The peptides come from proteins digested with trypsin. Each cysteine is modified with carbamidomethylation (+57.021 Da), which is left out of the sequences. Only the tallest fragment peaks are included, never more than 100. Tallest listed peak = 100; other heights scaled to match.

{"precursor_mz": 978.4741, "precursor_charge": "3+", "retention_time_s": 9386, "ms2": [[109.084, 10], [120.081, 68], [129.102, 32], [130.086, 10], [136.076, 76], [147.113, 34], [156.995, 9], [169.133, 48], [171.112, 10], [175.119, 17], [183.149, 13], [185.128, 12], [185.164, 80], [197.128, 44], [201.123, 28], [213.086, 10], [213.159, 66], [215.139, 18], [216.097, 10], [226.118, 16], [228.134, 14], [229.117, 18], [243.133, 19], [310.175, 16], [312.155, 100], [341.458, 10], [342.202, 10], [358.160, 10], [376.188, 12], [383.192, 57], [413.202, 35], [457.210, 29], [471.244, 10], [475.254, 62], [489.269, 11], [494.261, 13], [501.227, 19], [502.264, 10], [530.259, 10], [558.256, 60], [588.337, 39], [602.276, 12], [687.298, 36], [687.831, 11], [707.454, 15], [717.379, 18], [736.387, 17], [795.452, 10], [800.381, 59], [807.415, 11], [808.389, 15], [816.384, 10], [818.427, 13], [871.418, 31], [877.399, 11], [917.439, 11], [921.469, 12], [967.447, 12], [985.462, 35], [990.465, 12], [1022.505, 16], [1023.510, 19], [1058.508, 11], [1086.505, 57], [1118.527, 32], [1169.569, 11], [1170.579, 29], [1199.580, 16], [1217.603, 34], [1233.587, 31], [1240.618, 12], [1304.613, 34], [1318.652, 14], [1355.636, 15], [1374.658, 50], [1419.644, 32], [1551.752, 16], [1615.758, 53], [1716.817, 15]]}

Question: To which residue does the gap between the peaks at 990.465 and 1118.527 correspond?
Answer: The residue mass of glutamine (Q) is 128.059, which matches the gap of 128.062.

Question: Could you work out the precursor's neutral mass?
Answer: 2932.400 Da, calculated as (m/z − 1.00728) × 3.

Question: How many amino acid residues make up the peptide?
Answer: It contains 26 residues.

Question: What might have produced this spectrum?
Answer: IVFDIETDGQVTPVDAFTNALETM[Oxidation]YK
ID confidence: 0.99

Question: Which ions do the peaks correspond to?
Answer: 312.155 (internal PVD) | 185.164 (a2) | 136.076 (imm Y) | 120.081 (imm F) | 213.159 (b2) | 475.254 (b4) | 558.256 (y4) | 800.381 (y6) | 1086.505 (y9) | 383.192 (internal PVDA) | 1615.758 (y14) | 169.133 (internal PV-CO) | 197.128 (internal PV) | 588.337 (b5) | 687.298 (y5) | 985.462 (y8) | 413.202 (internal TPVD) | 1217.603 (b11) | 1304.613 (y11) | 147.113 (y1) | 1419.644 (y12) | 1118.527 (b10) | 129.102 (y1-H2O) | 871.418 (y7) | 1233.587 (y10) | 457.210 (y3) | 201.123 (internal VT) | 243.133 (internal IE) | 1023.510 (y9-CH4SO+i) | 229.117 (internal DI) | 717.379 (b6) | 215.139 (internal IE-CO) | 736.387 (y6-CH4SO) | 1022.505 (y9-CH4SO) | 1199.580 (b11-H2O) | 310.175 (y2) | 808.389 (y14²⁺) | 1355.636 (y12-CH4SO) | 1716.817 (y15) | 1318.652 (b12) | 228.134 (internal QV) | 494.261 (y4-CH4SO) | 818.427 (b7) | 1240.618 (y11-CH4SO) | 376.188 (internal FDI) | 921.469 (y8-CH4SO) | 990.465 (b9) | 967.447 (y8-H2O) | 185.128 (internal AL) | 1058.508 (y19²⁺) | 216.097 (internal TN) | 130.086 (y1-NH3) | 358.160 (internal DIE) | 530.259 (internal PVDAF)

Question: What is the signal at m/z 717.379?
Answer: m/z 717.379 is assigned as b6, that is, the first 6 residues (IVFDIE), charge 1+.

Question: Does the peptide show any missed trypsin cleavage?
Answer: Zero.

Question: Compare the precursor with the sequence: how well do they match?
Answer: From the calculated m/z, 978.4757, an error of -1.6 ppm follows.